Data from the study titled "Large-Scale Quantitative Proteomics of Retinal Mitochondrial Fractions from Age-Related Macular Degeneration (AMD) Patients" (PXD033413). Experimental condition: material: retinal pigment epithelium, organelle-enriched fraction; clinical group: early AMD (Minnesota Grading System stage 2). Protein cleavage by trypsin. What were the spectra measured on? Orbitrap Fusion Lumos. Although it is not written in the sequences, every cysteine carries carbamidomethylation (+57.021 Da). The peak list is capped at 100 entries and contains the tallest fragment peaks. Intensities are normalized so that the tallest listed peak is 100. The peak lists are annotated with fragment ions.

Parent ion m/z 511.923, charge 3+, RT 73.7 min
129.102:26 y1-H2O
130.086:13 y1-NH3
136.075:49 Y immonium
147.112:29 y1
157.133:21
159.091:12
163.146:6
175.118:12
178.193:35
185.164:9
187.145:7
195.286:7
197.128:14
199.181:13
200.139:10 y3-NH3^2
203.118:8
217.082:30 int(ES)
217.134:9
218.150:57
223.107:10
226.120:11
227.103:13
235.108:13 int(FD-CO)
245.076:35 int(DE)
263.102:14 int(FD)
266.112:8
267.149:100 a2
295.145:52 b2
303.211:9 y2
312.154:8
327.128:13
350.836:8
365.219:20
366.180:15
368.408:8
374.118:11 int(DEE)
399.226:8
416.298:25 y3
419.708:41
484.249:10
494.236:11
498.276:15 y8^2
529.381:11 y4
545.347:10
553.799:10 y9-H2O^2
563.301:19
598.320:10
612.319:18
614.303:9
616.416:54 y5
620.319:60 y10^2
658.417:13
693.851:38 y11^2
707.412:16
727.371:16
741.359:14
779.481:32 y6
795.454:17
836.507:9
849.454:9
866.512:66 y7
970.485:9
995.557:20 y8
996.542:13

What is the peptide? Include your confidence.
1. FFDEESYSLLRK - 99%

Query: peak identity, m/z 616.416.
You are looking at y5 at m/z 616.416, which corresponds to the last 5 residues (SLLRK), charge 1+.

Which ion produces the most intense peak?
At m/z 267.149: a2, corresponding to the first 2 residues (FF), charge 1+, minus CO.

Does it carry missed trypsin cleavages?
1 skipped, after R11.